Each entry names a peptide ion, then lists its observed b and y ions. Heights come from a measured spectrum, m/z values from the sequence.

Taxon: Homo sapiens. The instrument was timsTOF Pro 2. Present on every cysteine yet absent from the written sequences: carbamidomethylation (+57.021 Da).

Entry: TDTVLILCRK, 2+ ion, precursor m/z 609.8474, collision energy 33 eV
318.130 34 b3
530.282 17 b5
576.329 63 y4
689.413 32 y5
802.497 100 y6

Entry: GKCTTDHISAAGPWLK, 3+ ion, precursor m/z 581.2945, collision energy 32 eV
346.154 18 b3
400.671 22 b7^2
446.276 36 y3
536.248 84 b10^2
600.350 60 y5
742.425 100 y7
800.336 80 b7
829.457 53 y8
913.420 20 b8
942.541 53 y9

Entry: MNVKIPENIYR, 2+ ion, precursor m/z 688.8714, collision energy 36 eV
246.091 51 b2
345.159 46 b3
473.254 12 b4
565.309 29 y4
586.338 57 b5
694.352 16 y5
791.405 81 y6
904.489 100 y7
1032.584 14 y8
1131.652 22 y9

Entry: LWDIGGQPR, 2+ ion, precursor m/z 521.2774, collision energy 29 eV
272.172 59 y2
300.171 42 b2
415.198 60 b3
514.273 45 y5
627.357 75 y6
742.384 100 y7

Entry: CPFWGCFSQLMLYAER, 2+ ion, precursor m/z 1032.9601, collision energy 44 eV
375.199 100 y3
405.159 74 b3
538.262 40 y4
591.238 44 b4
651.346 30 y5
955.359 42 b7
1042.391 42 b8
1170.450 20 b9
1417.660 66 y11

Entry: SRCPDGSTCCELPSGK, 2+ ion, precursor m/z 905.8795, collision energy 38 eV
388.219 100 y4
404.171 57 b3
501.303 60 y5
616.251 97 b5
630.346 60 y6
1181.413 29 b10
1195.508 31 y11
1310.456 29 b11
1310.535 63 y12
1423.540 71 b12

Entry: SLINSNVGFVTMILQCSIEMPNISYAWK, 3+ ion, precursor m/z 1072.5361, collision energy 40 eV
333.192 42 y2
404.229 18 y3
515.282 90 b5
654.325 35 y5
728.394 100 b7
932.484 62 b9
978.504 47 y8
1031.552 17 b10
1109.545 53 y9
1132.600 20 b11
1376.724 70 b13
1489.808 18 b14

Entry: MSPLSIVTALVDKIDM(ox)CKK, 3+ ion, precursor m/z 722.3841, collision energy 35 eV
527.257 17 y8^2
582.274 14 y4
633.333 100 y10^2
697.301 37 y5
719.376 33 y12^2
768.910 14 y13^2
810.385 14 y6
825.452 19 y14^2
829.449 17 b8
868.968 60 y15^2
925.510 99 y16^2
938.480 17 y7
974.036 69 y17^2
1017.552 73 y18^2
1053.507 39 y8
1152.575 31 y9
1437.744 49 y12